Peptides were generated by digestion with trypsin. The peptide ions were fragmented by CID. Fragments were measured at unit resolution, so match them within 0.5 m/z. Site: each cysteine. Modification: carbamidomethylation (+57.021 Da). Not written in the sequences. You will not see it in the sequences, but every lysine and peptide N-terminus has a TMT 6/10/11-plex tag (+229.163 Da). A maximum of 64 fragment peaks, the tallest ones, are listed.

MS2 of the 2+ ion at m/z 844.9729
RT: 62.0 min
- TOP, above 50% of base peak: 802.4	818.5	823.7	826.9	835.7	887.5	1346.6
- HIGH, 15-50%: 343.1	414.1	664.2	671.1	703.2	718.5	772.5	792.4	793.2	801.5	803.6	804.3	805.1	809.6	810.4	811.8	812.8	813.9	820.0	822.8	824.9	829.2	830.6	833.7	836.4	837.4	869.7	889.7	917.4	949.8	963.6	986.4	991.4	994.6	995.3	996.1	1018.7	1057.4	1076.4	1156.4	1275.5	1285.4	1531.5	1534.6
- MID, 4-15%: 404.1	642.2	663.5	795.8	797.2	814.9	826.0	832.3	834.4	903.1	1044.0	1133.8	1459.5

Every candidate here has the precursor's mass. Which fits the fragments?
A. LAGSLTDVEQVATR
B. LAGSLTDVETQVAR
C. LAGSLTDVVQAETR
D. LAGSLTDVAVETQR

LAGSLTDVAVETQR (D). Matched fragment ions of the b and y series: 12 for A, 12 for B, 12 for C and 16 for D.

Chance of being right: 99%
Fragment ions:
y3 404.1
y6 703.2
y7 802.4
y8 917.4
y12 1275.5
y13 1346.6
b1 343.1
b2 414.1
b5 671.1
b6 772.5
b7 887.5
b8 986.4
b9 1057.4
b10 1156.4
b11 1285.4
precursor-H2O++ 835.7